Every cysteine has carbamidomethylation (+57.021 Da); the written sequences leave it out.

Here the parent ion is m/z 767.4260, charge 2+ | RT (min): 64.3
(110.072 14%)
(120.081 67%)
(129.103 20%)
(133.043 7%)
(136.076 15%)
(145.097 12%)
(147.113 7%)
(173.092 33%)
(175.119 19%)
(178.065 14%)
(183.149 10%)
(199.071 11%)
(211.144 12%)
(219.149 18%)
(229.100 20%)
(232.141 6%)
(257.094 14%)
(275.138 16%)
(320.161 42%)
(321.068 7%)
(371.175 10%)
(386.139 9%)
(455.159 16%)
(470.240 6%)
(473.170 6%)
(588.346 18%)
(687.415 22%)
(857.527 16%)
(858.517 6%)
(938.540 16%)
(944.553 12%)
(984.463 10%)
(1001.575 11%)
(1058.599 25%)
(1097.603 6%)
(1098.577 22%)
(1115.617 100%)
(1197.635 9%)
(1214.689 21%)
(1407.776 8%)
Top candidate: TAFVGGGSGIVGSGIVR [confident]
Mods: none | Molecular formula: C67H112N20O21 | Error: +4.1 ppm | Explained intensity: 57% | Bond coverage: 10 of 16 | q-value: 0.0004 | Protein match: Uncharacterized protein (DPMN_173825, A0A9D4E5V6) | Protein positions: 7-23 | Protein's organism: Dreissena polymorpha | Precursor neutral mass: 1532.837 Da
Fragment ions: 120.081 is imm F; 145.097 is a(2); 173.092 is b(2); 175.119 is y(1); 320.161 is b(3); 588.346 is y(6); 687.415 is y(7); 857.527 is y(9); 944.553 is y(10); 1001.575 is y(11); 1058.599 is y(12); 1097.603 is y(13)-H2O; 1115.617 is y(13); 1214.689 is y(14)

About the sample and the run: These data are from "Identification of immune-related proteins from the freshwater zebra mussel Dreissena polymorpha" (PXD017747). Species of origin: Dreissena polymorpha. The proteins were cleaved with trypsin. Spectra from Q Exactive HF.